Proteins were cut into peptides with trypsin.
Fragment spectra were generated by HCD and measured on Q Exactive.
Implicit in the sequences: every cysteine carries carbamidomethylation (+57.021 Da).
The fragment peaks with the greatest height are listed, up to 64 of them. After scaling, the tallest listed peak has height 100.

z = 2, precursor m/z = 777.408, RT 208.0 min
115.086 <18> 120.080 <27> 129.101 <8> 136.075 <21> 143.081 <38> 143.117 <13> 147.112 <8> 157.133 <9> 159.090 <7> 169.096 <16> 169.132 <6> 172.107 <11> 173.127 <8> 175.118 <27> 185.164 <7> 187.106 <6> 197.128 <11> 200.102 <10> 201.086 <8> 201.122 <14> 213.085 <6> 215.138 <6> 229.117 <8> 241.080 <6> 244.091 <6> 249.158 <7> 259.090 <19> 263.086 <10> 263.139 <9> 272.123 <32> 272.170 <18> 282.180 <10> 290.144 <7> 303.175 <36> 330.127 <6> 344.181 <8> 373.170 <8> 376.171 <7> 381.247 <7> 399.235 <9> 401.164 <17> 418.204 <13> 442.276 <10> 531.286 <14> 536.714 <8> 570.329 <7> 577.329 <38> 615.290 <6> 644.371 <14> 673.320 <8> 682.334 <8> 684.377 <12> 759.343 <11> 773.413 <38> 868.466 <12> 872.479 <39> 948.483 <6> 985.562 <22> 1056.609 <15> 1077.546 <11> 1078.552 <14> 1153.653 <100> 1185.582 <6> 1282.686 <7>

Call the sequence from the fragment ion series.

Precursor m/z 777.408 at 2+ works out to 1552.801 Da neutral mass.

y ions: C-terminus first, starting mass water plus a proton (19.018):
y1 175.118: +156.100 = R
y2 303.175: +128.057 = Q
y3 418.204: +115.029 = D
y4 531.286: +113.082 = L/I
y5 644.371: +113.085 = L/I
y6 773.413: +129.042 = E
y7 872.479: +99.066 = V
y8 985.562: +113.083 = L/I
y9 1056.609: +71.047 = A
y10 1153.653: +97.044 = P
y11 1282.686: +129.033 = E
Delta mass, final y ion to intact peptide (MH+): 271.12 = a gap, perhaps D + R

In the b series, reading runs from the N-terminus and begins at a proton (1.007):
b2 143.081: +142.074 = maybe A + A
b3 272.123: +129.042 = E
b4 401.164: +129.041 = E
b 682.334: +281.170 = a stretch of undetermined residues

Reading, N- to C-terminus: [142.074]EEPALVELLDQR (unresolved stretches are given as masses). Mass does not tell L from I, so L stands for either.

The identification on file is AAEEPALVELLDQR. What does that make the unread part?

AA accounts for the 142.074 gap (calc. 142.074).
Calculated mass 1552.810 Da; observed 1552.801 Da.

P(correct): 0.99
Peak labels: a2 = 115.09, b2 = 143.08, int(PA) = 169.10, y1 = 175.12, int(AE) = 201.09, int(VE-CO) = 201.12, int(VE) = 229.12, int(EE-H2O) = 241.08, int(DQ) = 244.09, int(EE) = 259.09, b3 = 272.12, int(PAL) = 282.18, y2 = 303.18, int(AEE) = 330.13, a4 = 373.17, int(PALV) = 381.25, b4 = 401.16, y3 = 418.20, y4 = 531.29, y10++ = 577.33, y5 = 644.37, b7 = 682.33, y6 = 773.41, y7 = 872.48, y8 = 985.56, y9 = 1056.61, y10 = 1153.65, y11 = 1282.69